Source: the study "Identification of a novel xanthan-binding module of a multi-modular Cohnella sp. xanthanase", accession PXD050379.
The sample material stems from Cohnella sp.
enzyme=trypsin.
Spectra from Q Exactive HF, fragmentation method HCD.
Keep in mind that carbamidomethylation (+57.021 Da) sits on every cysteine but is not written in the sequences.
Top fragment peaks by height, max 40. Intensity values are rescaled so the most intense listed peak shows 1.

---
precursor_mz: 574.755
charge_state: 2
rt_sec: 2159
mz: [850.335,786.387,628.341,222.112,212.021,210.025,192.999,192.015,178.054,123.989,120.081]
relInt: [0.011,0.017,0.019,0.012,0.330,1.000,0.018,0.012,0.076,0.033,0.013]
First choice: AGGIDIDDCGR (low, 60%)
Marked peaks:
850.335 → y7+